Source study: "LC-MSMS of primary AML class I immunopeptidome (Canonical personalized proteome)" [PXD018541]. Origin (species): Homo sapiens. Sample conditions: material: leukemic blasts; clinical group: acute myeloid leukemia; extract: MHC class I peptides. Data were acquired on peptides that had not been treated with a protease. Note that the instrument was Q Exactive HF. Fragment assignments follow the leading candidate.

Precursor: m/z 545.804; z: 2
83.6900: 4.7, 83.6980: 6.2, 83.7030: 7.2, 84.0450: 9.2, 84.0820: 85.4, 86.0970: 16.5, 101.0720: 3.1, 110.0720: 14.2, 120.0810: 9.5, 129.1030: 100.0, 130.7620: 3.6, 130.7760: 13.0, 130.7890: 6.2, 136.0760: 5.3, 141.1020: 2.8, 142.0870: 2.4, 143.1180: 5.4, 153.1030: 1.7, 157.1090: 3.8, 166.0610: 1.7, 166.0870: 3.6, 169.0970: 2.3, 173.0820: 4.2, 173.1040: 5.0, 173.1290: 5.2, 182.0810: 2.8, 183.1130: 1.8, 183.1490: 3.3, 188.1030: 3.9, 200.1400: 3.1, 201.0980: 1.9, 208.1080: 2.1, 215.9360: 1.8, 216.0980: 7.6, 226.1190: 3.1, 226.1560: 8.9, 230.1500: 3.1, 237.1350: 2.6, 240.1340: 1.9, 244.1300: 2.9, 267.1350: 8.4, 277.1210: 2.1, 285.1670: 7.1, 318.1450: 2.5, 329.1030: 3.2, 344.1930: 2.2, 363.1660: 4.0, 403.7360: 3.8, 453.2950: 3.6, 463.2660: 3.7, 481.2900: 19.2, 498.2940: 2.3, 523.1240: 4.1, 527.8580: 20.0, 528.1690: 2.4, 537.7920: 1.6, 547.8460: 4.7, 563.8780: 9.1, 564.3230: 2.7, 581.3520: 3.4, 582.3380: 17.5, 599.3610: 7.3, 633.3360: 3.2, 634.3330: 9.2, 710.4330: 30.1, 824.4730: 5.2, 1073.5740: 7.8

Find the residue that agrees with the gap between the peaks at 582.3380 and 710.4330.
The separation is 128.0950, consistent with lysine (K) at residue mass 128.0950.

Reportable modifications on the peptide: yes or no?
None to report.

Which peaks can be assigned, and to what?
166.0870 is y1, 267.1350 is y2, 285.1670 is b2, 481.2900 is b4, 582.3380 is b5, 710.4330 is b6, 824.4730 is b7, 463.2660 is b8++, 363.1660 is y3-H2O, 564.3230 is b5-H2O, 403.7360 is b7-H2O++, 453.2950 is a4, 344.1930 is internal-TKN, 84.0450 is Imm-Q-NH3, 84.0820 is Imm-K-NH3, 101.0720 is Imm-Q, 120.0810 is Imm-F

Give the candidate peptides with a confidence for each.
RQPVTKNTF [99%]

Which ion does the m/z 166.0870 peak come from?
m/z 166.0870 is due to y1, that is, the last residue (F), charge 1+.

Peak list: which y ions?
y1 and y2.

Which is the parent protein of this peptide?
G protein-coupled receptor kinase 4 (GRK4, P32298), residues 179 to 187; the same sequence is also encoded elsewhere (other genes: 2).

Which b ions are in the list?
b2, b4, b5, b6, b7 and b8.